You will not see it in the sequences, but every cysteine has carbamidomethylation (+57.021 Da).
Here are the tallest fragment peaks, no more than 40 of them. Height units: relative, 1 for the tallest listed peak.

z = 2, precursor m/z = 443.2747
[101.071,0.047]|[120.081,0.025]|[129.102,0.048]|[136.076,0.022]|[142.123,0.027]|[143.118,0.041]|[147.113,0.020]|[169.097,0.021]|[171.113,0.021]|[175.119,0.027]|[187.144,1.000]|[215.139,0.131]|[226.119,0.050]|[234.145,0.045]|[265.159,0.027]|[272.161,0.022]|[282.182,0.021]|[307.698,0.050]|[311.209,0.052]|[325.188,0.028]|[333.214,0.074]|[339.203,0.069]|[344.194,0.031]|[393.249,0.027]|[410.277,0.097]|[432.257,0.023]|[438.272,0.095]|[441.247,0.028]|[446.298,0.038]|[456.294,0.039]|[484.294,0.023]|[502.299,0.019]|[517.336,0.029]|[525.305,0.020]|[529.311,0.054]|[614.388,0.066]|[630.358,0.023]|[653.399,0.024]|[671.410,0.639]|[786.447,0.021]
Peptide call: TIGPALVSK [high]
Chemical formula: C40H72N10O12; Monoisotopic mass: 884.5331 Da; Precursor error: +2.0 ppm; Matched intensity: 76%; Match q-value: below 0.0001
Assignments: {"129.102": "y1-H2O", "143.118": "internal IG-CO", "147.113": "y1", "169.097": "internal PA", "171.113": "internal IG", "187.144": "a2", "215.139": "b2", "226.119": "internal GPA", "234.145": "y2", "272.161": "b3", "282.182": "internal PAL", "307.698": "y6^2+", "333.214": "y3", "339.203": "internal IGPA", "446.298": "y4", "517.336": "y5", "614.388": "y6", "653.399": "y7-H2O", "671.410": "y7"}

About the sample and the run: Organism(s): Cricetulus griseus. Experimental condition: strain: CHO-K1GS (non-antibody producing); material: cell pellet; medium: CD FortiCHO with 4 mM L-glutamine; treatment: cycloheximide before harvest; dose: 100 µg/ml for 5 min; time: 96 h (exponential phase). Protein cleavage by trypsin. Tandem mass spectra were obtained on Orbitrap Eclipse by means of HCD fragmentation.